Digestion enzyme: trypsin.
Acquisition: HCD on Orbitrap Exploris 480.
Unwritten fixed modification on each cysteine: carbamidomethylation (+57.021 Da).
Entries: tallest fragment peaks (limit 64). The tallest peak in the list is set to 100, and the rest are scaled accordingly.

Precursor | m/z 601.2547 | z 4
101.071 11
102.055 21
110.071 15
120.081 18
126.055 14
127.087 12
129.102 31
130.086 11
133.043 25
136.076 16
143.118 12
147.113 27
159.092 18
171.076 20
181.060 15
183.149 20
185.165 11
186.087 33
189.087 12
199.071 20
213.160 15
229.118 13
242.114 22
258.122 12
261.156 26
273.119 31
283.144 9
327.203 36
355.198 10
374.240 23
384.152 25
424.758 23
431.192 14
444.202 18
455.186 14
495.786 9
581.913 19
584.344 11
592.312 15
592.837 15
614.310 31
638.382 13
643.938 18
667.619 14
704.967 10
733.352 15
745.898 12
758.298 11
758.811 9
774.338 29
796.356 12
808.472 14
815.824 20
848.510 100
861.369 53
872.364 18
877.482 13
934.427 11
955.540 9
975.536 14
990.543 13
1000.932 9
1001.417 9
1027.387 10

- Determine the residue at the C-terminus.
  That is lysine (K).

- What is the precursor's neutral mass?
  M = (m/z − 1.00728) × 4 = 2400.990 Da.

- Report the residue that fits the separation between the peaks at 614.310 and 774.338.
  Delta = 160.028; match: cysteine (C) with carbamidomethylation (residue mass 160.031).

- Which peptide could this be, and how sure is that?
  ESGQAWIDHDECISCGICHK [99%]

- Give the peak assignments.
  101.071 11 Q immonium
102.055 21 a1
110.071 15 H immonium
120.081 18 unknown
126.055 14 unknown
127.087 12 unknown
129.102 31 y1-H2O
130.086 11 y1-NH3
133.043 25 C(cam) immonium
136.076 16 unknown
143.118 12 unknown
147.113 27 y1
159.092 18 W immonium
171.076 20 unknown
181.060 15 unknown
183.149 20 unknown
185.165 11 unknown
186.087 33 unknown
189.087 12 a2
199.071 20 b2-H2O
213.160 15 unknown
229.118 13 unknown
242.114 22 unknown
258.122 12 unknown
261.156 26 unknown
273.119 31 int(SGQ)
283.144 9 unknown
327.203 36 unknown
355.198 10 unknown
374.240 23 unknown
384.152 25 b4-H2O
424.758 23 unknown
431.192 14 y7(2+)
444.202 18 y3
455.186 14 b5-H2O
495.786 9 unknown
581.913 19 y14(3+)
584.344 11 unknown
592.312 15 unknown
592.837 15 unknown
614.310 31 y5
638.382 13 unknown
643.938 18 y15(3+)
667.619 14 y16(3+)
704.967 10 unknown
733.352 15 unknown
745.898 12 unknown
758.298 11 unknown
758.811 9 unknown
774.338 29 y6
796.356 12 unknown
808.472 14 unknown
815.824 20 y13(2+)
848.510 100 unknown
861.369 53 y7
872.364 18 y14(2+)
877.482 13 unknown
934.427 11 unknown
955.540 9 unknown
975.536 14 unknown
990.543 13 unknown
1000.932 9 y16(2+)
1001.417 9 unknown
1027.387 10 unknown

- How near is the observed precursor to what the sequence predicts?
  A theoretical m/z of 601.2544 puts the error at +0.5 ppm.

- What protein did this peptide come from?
  4Fe-4S dicluster domain-containing protein (DWZ32_16375, A0AB37MA64, Bacteroides intestinalis), residues 143 to 162 (shared; other genes: 5).

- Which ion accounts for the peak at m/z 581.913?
  You are looking at y14(3+) at m/z 581.913, which corresponds to the last 14 residues (IDHDECISCGICHK), charge 3+.